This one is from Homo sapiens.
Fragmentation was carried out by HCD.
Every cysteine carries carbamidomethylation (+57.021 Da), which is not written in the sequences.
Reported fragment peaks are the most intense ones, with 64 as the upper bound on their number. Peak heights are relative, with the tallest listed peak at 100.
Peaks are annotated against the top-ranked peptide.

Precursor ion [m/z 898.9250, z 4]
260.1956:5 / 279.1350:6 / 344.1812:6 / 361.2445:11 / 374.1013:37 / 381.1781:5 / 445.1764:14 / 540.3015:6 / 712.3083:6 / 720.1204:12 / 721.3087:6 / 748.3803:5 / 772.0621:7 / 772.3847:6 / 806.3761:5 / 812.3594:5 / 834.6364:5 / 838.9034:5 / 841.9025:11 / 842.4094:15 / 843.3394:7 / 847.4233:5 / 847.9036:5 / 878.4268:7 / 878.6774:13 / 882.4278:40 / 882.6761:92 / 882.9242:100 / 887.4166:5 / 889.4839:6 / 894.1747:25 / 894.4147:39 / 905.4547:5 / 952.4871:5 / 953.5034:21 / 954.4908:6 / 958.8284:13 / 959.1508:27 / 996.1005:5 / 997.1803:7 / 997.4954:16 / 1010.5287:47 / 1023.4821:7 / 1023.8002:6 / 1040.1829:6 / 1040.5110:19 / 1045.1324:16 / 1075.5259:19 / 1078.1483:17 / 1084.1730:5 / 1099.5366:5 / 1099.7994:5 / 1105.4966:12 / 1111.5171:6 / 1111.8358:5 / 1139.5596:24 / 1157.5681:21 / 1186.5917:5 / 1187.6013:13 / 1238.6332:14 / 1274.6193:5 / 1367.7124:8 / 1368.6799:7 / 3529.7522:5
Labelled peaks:
mz,ion
260.1956,y2+
361.2445,y3+
953.5034,y16++
1075.5259,y18++
959.1508,y23+++
997.4954,y24+++
1040.5110,y25+++
996.1005,b24+++
1045.1324,b25+++
1078.1483,b26+++
1111.8358,b27+++
894.4147,parent-H2O++++
Peptide: QDMVEDYRN(+0.98)KYEDEINKRTNAENEFVTIK, doubtful; or QDMVEDYRNKYEDEINKRTN(+0.98)AENEFVTIK, doubtful; or Q(+0.98)DMVEDYRNKYEDEINKRTNAENEFVTIK, doubtful; or QDMVEDYRNKYEDEINKRTNAENEFVTIK with an M+1 precursor, doubtful